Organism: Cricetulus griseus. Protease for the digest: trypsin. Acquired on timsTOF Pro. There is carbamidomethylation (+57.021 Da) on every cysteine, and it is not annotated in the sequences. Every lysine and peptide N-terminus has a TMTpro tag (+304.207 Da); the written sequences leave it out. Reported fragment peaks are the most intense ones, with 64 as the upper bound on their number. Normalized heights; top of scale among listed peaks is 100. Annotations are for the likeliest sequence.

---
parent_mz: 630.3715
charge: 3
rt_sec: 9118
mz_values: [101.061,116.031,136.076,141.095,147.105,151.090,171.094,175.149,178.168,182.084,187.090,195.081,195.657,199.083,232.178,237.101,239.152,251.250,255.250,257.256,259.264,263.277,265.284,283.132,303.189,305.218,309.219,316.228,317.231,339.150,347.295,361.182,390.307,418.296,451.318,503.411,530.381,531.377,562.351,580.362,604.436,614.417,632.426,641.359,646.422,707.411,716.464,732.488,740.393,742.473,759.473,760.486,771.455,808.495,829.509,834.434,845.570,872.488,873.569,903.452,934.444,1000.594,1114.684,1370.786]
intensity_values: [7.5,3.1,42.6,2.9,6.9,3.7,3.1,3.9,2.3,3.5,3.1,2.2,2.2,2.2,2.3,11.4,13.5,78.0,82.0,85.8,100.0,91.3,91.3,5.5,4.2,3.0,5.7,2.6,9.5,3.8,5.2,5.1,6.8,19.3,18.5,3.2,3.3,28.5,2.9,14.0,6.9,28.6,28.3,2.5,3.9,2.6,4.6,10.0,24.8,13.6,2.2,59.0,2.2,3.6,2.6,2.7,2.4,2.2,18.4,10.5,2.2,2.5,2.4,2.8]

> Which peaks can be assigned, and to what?
| m/z | ion |
|---|---|
| 451.318 | y1 +K |
| 580.362 | y2 +E |
| 740.393 | y3 +C |
| 903.452 | y4 +Y |
| 418.296 | b1 +L |
| 531.377 | b2 +L |
| 632.426 | b3 +T |
| 760.486 | b4 +Q |
| 873.569 | b5 +L |
| 562.351 | y2-H2O |
| 614.417 | b3-H2O |
| 742.473 | b4-H2O |
| 604.436 | a3 |
| 732.488 | a4 |
| 845.570 | a5 |
| 136.076 | immonium Y |

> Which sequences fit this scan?
LLTQLLYCEK 99%

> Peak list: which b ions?
b1, b2, b3, b4 and b5.